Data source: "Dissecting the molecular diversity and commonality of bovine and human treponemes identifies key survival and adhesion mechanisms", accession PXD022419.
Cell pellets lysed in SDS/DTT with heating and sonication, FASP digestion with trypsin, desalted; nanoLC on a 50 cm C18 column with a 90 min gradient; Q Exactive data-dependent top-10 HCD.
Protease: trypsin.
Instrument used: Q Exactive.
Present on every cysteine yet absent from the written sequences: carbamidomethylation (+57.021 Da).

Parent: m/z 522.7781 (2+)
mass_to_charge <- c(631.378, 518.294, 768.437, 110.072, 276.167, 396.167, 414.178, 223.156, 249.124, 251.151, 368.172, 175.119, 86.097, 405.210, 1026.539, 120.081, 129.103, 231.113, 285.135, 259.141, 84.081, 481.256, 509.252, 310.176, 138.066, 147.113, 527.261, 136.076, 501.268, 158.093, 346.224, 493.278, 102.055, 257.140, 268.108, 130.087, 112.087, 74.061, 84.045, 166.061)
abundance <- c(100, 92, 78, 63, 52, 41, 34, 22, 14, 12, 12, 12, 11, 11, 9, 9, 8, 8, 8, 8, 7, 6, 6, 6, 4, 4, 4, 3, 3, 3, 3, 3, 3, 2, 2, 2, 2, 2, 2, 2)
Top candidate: EFHILETR
Match probability: 0.99
Close rivals: none in contention
Formula: C47H73N13O14
Calculated mass: 1043.5400 Da
Precursor mass error: +1.6 ppm
Cleavages seen: 6 of 7
Neutral mass: 1043.542 Da
Stretches of unproven order: E1-F2
Explained peaks: 175.119 [y1] | 276.167 [y2] | 405.210 [y3] | 518.294 [y4] | 631.378 [y5] | 768.437 [y6] | 414.178 [b3] | 527.261 [b4] | 158.093 [y1-NH3] | 259.141 [y2-NH3] | 501.268 [y4-NH3] | 396.167 [b3-H2O] | 509.252 [b4-H2O] | 102.055 [a1] | 249.124 [a2] | 223.156 [int(HI-CO)] | 251.151 [int(HI)] | 257.140 [int(FH-CO)] | 285.135 [int(FH)] | 493.278 [int(HILE)] | 74.061 [imm(T)] | 84.045 [imm(E-H2O)] | 86.097 [imm(L/I)] | 110.072 [imm(H)] | 112.087 [imm(R-NH3)] | 120.081 [imm(F)]